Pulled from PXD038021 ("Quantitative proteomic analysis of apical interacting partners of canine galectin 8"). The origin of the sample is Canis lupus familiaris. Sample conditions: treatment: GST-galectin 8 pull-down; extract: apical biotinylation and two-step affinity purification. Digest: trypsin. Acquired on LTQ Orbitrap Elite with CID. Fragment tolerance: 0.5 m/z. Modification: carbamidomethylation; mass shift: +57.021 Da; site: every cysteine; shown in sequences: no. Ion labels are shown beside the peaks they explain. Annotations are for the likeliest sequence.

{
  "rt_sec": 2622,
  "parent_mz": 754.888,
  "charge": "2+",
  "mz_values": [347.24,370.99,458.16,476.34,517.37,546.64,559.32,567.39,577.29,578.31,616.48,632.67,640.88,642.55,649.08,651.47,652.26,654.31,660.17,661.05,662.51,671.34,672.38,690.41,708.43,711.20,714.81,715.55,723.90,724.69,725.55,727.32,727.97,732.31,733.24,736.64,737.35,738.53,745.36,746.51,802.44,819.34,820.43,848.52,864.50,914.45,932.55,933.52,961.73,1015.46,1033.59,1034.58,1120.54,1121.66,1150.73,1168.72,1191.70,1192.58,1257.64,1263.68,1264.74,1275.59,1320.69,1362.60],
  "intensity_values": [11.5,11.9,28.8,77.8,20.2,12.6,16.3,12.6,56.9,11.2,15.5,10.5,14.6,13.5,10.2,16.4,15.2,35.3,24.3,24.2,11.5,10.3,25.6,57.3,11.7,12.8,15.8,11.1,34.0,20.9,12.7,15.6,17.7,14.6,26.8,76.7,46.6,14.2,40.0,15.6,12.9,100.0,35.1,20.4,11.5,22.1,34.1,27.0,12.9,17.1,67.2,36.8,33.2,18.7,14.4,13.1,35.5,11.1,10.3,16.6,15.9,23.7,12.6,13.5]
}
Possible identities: not identified